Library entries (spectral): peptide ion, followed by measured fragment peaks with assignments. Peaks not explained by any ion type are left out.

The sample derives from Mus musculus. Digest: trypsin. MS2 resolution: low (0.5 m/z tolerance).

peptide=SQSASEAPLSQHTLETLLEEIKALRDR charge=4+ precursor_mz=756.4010
1181.93 = 100.0 = y20 2+
1076.88 = 48.4 = y18 2+ or b20 2+
1033.27 = 25.3 = y17 2+
969.27 = 73.2 = y16 2+
936.69 = 13.2 = y25 3+
907.76 = 11.5 = y24 3+
900.76 = 69.1 = y15 2+
884.04 = 33.3 = y23 3+
850.27 = 34.4 = y14 2+
812.09 = 42.5 = y21 3+
793.59 = 18.7 = y13 2+
788.09 = 51.3 = y20 3+
630.38 = 8.9 = y5
541.37 = 11.1 = y4-H2O
436.38 = 11.3 = y7 2+ or b9 2+
428.24 = 12.0 = y3-H2O
357.19 = 16.1 = b4-NH3
356.10 = 10.2 = b4-H2O
303.19 = 14.3 = b3
285.14 = 15.6 = b3-H2O
216.09 = 61.9 = b2
199.09 = 24.4 = b2-NH3
175.15 = 41.0 = y1
110.07 = 17.3 = immonium H
Match confidence: secure

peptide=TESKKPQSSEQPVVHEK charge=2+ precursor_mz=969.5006
1365.78 = 18.6 = y12 iso1
1364.74 = 27.2 = y12
818.44 = 8.0 = y7-H2O
781.51 = 6.8 = b7-H2O
746.85 = 12.3 = y13 2+
709.46 = 12.7 = y6 iso1
708.49 = 38.5 = y6
643.51 = 5.2 = a6
611.53 = 7.8 = y5
574.37 = 11.8 = b5
570.32 = 12.5 = y10 2+
556.29 = 13.2 = b5-H2O
512.36 = 11.2 = y4
495.24 = 4.6 = y4-NH3
414.25 = 9.0 = y3 iso1
413.20 = 31.3 = y3
318.18 = 8.2 = b3
276.13 = 12.2 = y2
231.05 = 20.2 = b2
203.06 = 12.6 = a2
129.11 = 100.0 = y1-H2O
110.02 = 24.7 = immonium H
Match confidence: secure

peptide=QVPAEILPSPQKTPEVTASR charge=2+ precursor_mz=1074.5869
1510.73 = 7.7 = y14
1398.81 = 61.2 = y13 iso1
1397.83 = 100.0 = y13
1300.63 = 9.9 = y12
1214.62 = 10.1 = y11 iso1
1213.59 = 28.0 = y11
1065.76 = 8.4 = parent-H2O 2+
989.47 = 7.9 = y9 iso1
988.56 = 12.4 = y9
860.40 = 21.6 = y8
760.44 = 19.5 = y7 iso1
759.42 = 30.5 = y7
756.20 = 19.5 = y14 2+
733.49 = 7.6 = b7-H2O
699.48 = 23.6 = y13 2+
662.27 = 7.9 = y6
638.23 = 12.2 = b6
620.20 = 12.8 = b6-H2O
607.40 = 20.1 = y11 2+
533.30 = 18.3 = y5
507.39 = 22.2 = b5-H2O
434.38 = 18.0 = y4
379.09 = 7.3 = b4-NH3
308.19 = 7.6 = b3-NH3
228.11 = 14.4 = b2
210.08 = 9.9 = b2-H2O
200.09 = 33.2 = a2
175.07 = 11.3 = y1
158.06 = 7.4 = y1-NH3
Match confidence: secure

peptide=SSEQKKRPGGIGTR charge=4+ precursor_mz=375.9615
658.43 = 17.4 = y7 iso1
657.39 = 44.9 = y7
599.57 = 68.4 = y11 2+
535.53 = 73.8 = y10 2+
471.50 = 100.0 = y9 2+ or b8 2+
333.26 = 52.4 = y3
304.25 = 29.7 = b3
286.15 = 21.3 = b3-H2O
276.14 = 18.6 = y2 or a3
175.14 = 95.0 = y1 or b2
157.09 = 27.7 = b2-H2O or y1-H2O
Match confidence: secure

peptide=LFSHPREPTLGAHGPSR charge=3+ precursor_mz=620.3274
992.63 = 10.4 = y10
873.73 = 50.0 = y16 2+
800.13 = 91.1 = y15 2+
794.43 = 15.4 = y8
756.52 = 32.1 = y14 2+
687.93 = 100.0 = y13 2+
681.37 = 21.4 = y7
639.49 = 9.2 = y12 2+
624.25 = 16.7 = y6
564.28 = 9.3 = b5-H2O
554.33 = 9.3 = y5 iso1
553.33 = 19.2 = y5
533.33 = 16.0 = b9 2+ or b15 3+
485.21 = 12.4 = b4
416.25 = 24.8 = y4
359.27 = 10.6 = y3
261.13 = 13.1 = b2
175.11 = 17.3 = y1
120.10 = 24.6 = immonium F
110.11 = 42.7 = immonium H
Match confidence: secure

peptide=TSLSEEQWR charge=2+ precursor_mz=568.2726
1035.46 = 7.9 = y8 iso1
1034.48 = 9.6 = y8
948.49 = 19.4 = y7 iso1
947.53 = 42.1 = y7
835.41 = 43.5 = y6 iso1
834.46 = 100.0 = y6
816.43 = 8.2 = y6-H2O
748.27 = 10.6 = y5 iso1
747.34 = 27.7 = y5
629.36 = 6.2 = b6-H2O
619.31 = 8.2 = y4 iso1
618.31 = 23.2 = y4
489.29 = 10.9 = y3
474.30 = 6.7 = y7 2+
471.21 = 10.0 = y3-H2O
361.30 = 8.8 = y2
344.21 = 9.8 = y2-NH3
302.19 = 6.3 = b3
284.13 = 15.1 = b3-H2O
189.10 = 17.3 = b2
175.15 = 30.3 = y1
171.08 = 13.6 = b2-H2O
Match confidence: secure